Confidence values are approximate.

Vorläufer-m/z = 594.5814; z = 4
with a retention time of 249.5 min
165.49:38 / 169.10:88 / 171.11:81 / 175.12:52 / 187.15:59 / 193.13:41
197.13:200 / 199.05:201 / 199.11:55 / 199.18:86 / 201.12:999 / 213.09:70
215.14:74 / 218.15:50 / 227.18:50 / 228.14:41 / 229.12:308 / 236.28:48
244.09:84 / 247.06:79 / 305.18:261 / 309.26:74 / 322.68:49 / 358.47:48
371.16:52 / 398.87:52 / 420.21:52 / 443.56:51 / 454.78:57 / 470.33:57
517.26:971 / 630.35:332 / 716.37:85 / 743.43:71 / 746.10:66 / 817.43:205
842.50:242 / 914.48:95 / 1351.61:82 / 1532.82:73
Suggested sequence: DIVTNNGVIHLIDQVLIPDSAK via the M+1 peak, 0.80; alternatively DIVTNN[+0.9840]GVIHLIDQVLIPDSAK, 0.05
The 1 Da shift has two readings: isotope or deamidation.
Protein: Periostin (POSTN, Q15063)
Position in protein: 350-371
Assignments under the best match: 199.18 is int. LI-CO, 201.12 is a2, 213.09 is int. PD, 218.15 is y2, 227.18 is int. LI, 228.14 is int. QV, 229.12 is b2, 244.09 is int. DQ, 305.18 is y3, 371.16 is int. PDSA, 420.21 is y4, 517.26 is y5, 630.35 is y6, 743.43 is y7, 842.50 is y8, 1532.82 is b14

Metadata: Taxonomy: Homo sapiens. Digestion: trypsin. For these spectra the fragmentation method was HCD.